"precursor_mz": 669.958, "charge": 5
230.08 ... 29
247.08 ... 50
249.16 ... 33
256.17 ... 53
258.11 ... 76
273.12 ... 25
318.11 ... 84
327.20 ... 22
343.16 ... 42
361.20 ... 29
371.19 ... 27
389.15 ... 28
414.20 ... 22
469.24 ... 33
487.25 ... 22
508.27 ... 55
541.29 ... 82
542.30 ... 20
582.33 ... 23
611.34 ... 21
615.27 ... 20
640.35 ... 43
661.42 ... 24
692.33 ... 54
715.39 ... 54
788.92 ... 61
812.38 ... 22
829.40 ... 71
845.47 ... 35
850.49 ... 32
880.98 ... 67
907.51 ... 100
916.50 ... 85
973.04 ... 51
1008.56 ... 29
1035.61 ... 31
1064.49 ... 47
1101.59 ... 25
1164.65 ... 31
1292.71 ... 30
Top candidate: TLNSALNDLAMDAALAAIFHQEKGPLVGHTAR (prob. 99%)
PTMs: none | Monoisotopic mass: 3344.7299 Da | Share of listed intensity explained: 83% | Backbone bonds with an ion: 17 of 31 | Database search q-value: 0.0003 | Protein: histidine kinase (NITMOv2_0569, A0A0K2G7U8) | Protein's organism: Nitrospira moscoviensis | Measured neutral mass: 3344.754 Da | Order not fixed by the main ion series: T1-A5, L6-D8, L9-M11, D12-A13, P25-L26, G28-R32
Peak labels: 230.08 internal ND | 247.08 internal MD | 256.17 internal AAL | 258.11 internal QE | 273.12 internal NSA | 318.11 internal AMD | 327.20 internal AALA | 343.16 internal LND | 371.19 internal DAAL | 389.15 internal AMDA | 414.20 internal ALND | 469.24 b5-H2O | 487.25 b5 | 541.29 y5 | 582.33 b6-H2O | 611.34 y17 3+ | 640.35 y6 | 715.39 y13 2+ | 788.92 y14 2+ | 812.38 b8-NH3 | 829.40 b8 | 845.47 y15 2+ | 850.49 y8 | 880.98 y16 2+ | 907.51 y9 | 916.50 y17 2+ | 973.04 y18 2+ | 1008.56 y19 2+ | 1035.61 y10 | 1101.59 y21 2+ | 1164.65 y11 | 1292.71 y12

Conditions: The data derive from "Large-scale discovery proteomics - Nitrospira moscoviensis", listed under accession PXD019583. Organism: Nitrospira moscoviensis. Recorded for this sample: strain: M-1; genome: NZ_CP011801.1; material: cells; medium: NOB mineral salts medium with nitrite; setting: membrane bioreactor, steady state; extract: membrane protein fraction (DDM solubilised). enzyme=trypsin. Recorded on Q Exactive.